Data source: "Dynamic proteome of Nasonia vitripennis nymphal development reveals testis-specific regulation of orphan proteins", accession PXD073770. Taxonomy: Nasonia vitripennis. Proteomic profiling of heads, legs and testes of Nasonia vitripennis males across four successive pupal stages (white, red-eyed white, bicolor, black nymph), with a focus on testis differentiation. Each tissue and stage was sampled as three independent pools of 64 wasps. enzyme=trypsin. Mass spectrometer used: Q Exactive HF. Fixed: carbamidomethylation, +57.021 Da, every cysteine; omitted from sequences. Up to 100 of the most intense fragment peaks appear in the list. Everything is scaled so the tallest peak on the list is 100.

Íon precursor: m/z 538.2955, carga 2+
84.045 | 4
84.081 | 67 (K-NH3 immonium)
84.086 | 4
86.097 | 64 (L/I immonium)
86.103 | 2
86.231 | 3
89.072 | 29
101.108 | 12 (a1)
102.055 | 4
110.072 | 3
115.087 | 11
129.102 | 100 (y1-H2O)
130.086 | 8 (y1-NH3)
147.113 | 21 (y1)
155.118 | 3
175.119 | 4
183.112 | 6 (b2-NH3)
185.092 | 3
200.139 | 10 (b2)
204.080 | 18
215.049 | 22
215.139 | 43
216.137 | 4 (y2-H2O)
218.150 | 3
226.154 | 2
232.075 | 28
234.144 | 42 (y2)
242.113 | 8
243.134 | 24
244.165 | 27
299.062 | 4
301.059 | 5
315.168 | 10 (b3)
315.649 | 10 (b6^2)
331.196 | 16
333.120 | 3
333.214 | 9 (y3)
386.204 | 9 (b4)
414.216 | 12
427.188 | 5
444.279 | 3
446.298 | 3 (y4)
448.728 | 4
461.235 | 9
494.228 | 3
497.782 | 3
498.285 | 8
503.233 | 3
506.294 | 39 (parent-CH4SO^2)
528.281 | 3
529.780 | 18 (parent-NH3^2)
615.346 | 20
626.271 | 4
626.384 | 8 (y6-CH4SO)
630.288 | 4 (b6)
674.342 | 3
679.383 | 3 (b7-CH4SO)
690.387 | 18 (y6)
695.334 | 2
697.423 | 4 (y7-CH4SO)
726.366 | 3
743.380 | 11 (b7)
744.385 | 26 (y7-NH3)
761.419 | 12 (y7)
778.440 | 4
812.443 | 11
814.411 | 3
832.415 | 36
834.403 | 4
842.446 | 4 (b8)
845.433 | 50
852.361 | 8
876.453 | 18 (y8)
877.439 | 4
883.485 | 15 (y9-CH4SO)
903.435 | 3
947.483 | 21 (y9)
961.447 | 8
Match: KADAPM[+15.9949]IVSK
How sure: firm, 99%
Mods: oxidation on M6; Precursor error: +2.0 ppm; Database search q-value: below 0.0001; Protein match: Cuticle protein 6 (A0A7M7HEC3); Position in protein: 148-157; Precursor neutral mass: 1074.576 Da
Likely also present: ACTEGNLSPK (2+), giving b2 232.075, y2 244.165, y3 331.196, y4 444.279, y6 615.346, y8 845.433